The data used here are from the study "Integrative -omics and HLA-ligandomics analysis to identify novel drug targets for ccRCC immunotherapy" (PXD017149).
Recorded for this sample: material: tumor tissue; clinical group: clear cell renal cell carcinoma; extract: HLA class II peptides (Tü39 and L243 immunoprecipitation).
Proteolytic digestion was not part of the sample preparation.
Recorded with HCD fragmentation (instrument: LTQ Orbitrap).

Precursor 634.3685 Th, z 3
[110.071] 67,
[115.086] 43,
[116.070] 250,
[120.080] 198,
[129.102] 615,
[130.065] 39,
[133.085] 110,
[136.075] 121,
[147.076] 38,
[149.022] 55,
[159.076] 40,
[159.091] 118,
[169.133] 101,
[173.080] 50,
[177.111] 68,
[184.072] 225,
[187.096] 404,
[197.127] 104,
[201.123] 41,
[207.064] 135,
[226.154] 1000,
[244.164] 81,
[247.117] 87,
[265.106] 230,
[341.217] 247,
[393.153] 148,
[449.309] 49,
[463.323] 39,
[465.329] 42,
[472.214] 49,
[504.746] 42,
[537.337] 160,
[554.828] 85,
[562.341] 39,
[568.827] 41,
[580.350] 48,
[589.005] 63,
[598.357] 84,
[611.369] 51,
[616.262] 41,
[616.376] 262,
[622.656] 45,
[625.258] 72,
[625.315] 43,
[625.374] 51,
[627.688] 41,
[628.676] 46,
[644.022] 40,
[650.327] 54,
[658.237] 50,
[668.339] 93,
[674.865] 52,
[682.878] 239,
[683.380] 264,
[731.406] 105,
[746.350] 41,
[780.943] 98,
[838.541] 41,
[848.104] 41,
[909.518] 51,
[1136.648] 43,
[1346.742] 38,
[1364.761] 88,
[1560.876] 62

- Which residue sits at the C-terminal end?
  Proline, written P.

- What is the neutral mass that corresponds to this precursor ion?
  Taking the proton mass 1.00728 off the m/z and then multiplying by 3 gives 1900.084 Da.

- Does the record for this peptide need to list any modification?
  Yes, it carries cyclisation to pyroglutamate on the N-terminus.

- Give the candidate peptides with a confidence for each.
  (-17.03)-QEWKIKLQVLDPVPKP, 99%

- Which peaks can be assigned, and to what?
  - 116.070: y1
- 244.164: y2
- 341.217: y3
- 537.337: y5
- 668.339: b5
- 909.518: b7
- 1136.648: b9
- 568.827: b9(2+)
- 625.374: b10(2+)
- 1364.761: b11
- 682.878: b11(2+)
- 731.406: b12(2+)
- 1560.876: b13
- 780.943: b13(2+)
- 226.154: y2-H2O
- 650.327: b5-H2O
- 1346.742: b11-H2O
- 159.091: imm. W
- 683.380: b11(2+) M+1

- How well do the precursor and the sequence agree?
  The m/z should be 634.3680 in theory, so the error is +0.8 ppm.

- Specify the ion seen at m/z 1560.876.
  m/z 1560.876 = b13; the first 13 residues (QEWKIKLQVLDPV), charge 1+.

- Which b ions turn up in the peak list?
  b5, b7, b9, b10, b11, b12 and b13.

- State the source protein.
  CD48 antigen (CD48, P09326), residues 119 to 134.